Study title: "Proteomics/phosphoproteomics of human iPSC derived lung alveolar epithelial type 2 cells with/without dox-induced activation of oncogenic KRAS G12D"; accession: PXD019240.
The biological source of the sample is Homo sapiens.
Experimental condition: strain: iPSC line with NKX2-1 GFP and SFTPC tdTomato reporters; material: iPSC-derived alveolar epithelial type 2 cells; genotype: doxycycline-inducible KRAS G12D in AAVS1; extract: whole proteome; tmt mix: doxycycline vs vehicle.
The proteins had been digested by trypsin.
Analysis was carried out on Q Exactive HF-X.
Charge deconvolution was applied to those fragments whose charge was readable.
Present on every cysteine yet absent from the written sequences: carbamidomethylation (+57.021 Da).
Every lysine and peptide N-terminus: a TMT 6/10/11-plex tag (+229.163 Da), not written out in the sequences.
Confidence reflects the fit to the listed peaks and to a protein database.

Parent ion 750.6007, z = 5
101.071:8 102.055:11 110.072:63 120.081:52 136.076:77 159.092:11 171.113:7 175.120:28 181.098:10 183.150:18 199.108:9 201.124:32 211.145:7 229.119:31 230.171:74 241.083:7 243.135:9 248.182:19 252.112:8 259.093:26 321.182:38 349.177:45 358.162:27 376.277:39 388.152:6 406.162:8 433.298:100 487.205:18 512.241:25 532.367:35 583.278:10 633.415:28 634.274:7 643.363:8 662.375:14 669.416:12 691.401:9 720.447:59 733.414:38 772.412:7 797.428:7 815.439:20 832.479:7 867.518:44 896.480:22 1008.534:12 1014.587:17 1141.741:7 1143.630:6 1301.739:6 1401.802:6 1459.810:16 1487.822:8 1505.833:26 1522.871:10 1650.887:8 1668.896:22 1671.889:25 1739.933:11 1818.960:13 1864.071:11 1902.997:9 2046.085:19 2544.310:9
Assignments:
101.071	immonium Q
110.072	immonium H
120.081	immonium F
136.076	immonium Y
175.120	y1
230.171	tag ion
662.375	b4
669.416	b5-CH4SO
733.414	b5
832.479	b6-CH4SO
896.480	b6
1459.810	y13
1671.889	y15
1818.960	y16
2046.085	y18
2544.310	y22
Proposed peptide: M(ox)ITAAYVPLPTYHNLFPDSMTATQLLVPSRR (90%)
Modifications: oxidation on M1; Share of listed intensity explained: 34%; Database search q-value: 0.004; From protein: RNA-binding protein 39 (RBM39, Q14498); Neutral mass: 3747.967 Da; Stretches of unproven order: M1-A4, V7-L9, P10-H13, N14-L15, P17-D18, S19-R30